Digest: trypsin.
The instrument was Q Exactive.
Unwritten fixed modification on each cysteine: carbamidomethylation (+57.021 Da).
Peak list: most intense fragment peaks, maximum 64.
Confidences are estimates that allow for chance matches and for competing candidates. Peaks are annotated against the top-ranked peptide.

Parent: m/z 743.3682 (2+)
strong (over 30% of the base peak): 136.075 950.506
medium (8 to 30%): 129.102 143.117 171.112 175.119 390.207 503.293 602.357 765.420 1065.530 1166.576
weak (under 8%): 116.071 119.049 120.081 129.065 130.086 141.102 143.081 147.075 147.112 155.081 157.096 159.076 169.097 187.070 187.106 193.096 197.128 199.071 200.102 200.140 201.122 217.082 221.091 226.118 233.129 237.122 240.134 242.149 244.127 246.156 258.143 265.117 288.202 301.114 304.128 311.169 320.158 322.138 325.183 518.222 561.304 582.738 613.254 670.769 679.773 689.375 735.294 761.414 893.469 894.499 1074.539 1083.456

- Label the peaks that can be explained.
  y1 +R 175.119
y3 +NT 390.207
y4 +L 503.293
y5 +V 602.357
y6 +Y 765.420
y7 +Q 893.469
y8 +G 950.506
y9 +D 1065.530
y10 +T 1166.576
b2 +VG 157.096
b3 +Y 320.158
b5-H2O 518.222
a2 129.102
internal GY-CO 193.096
internal TD-H2O 199.071
internal TD 217.082
internal GY 221.091
internal YT-CO 237.122
internal YT 265.117
internal DGQ 301.114
internal GYT-H2O 304.128
internal GYT 322.138
immonium Y 136.075

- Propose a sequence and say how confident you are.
  VGYTDGQYVLNTR, probability 0.99